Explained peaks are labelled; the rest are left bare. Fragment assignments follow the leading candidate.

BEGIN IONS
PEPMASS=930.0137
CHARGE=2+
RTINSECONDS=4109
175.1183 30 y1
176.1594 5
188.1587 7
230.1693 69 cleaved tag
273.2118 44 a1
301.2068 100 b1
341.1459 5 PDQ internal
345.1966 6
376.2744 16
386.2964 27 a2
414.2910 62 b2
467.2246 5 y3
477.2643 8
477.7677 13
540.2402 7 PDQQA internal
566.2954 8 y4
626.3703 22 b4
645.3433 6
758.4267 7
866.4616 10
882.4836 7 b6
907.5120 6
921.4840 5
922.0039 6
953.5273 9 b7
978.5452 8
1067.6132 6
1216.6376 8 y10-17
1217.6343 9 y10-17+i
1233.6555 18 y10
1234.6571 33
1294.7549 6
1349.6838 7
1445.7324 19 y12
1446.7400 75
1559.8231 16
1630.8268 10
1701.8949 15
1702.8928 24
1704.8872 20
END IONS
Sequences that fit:
* (tmt)-ALPDQQALQVVYER, very strong
PTMs: a TMT 6/10/11-plex tag on the N-terminus
Formula: C80[13C]4H136N21[15N]O25
Calculated mass: 1858.0152 Da
Precursor mass error: -1.2 ppm
Matched intensity: 59%
Backbone bonds with an ion: 8 of 13
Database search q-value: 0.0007
From protein: ADP-ribosylation factor-binding protein GGA2 (Gga2, Q6P5E6)
Species: Mus musculus
Stretches of unproven order: P3-D4, L8-V10, Y12-E13

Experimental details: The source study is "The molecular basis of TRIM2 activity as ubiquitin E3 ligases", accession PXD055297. The study covers Homo sapiens and Mus musculus. Cleaved with trypsin. Spectra were acquired by HCD fragmentation.